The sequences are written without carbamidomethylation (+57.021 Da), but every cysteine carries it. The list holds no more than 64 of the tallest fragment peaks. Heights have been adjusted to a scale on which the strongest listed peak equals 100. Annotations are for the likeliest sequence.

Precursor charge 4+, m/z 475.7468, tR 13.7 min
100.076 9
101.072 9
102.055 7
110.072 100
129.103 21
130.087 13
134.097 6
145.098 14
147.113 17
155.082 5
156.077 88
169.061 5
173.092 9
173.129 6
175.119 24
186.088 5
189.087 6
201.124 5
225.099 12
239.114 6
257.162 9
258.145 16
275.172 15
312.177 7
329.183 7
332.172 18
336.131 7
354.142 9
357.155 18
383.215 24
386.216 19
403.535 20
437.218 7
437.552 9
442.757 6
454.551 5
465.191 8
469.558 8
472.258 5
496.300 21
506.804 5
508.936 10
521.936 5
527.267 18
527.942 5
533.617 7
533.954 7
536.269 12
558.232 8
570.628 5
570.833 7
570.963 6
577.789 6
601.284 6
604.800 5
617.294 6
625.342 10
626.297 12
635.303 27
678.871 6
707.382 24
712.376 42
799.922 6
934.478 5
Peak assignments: [(175.119, "y_1"), (386.216, "y_7++"), (442.757, "y_8++"), (506.804, "y_9++"), (570.833, "y_10++"), (678.871, "y_12++"), (707.382, "y_13++"), (799.922, "y_15++"), (533.617, "y_15+++"), (173.092, "b_2"), (155.082, "b_2-H2O"), (604.800, "b_12-H2O++"), (145.098, "a_2"), (101.072, "imm. Q"), (102.055, "imm. E"), (533.954, "y_15+++ isotope")]
Top candidate: ATEGQGSEQKIPGATNRR, very high
Calculated mass: 1898.9559 Da
Error: +1.2 ppm
Share of listed intensity explained: 19%
Bond coverage: 9 of 17
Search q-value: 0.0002
Protein: Antithrombin-III (SERPINC1, P41361)
Location: 63-80
Measured neutral mass: 1898.958 Da

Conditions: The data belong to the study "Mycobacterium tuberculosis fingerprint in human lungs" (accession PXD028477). Species listed for the study: Homo sapiens and Mycobacterium tuberculosis H37Rv. Sample conditions: material: exhaled breath condensate; extract: total protein, trypsin digest. Protease for the digest: trypsin. The instrument was Q Exactive HF-X.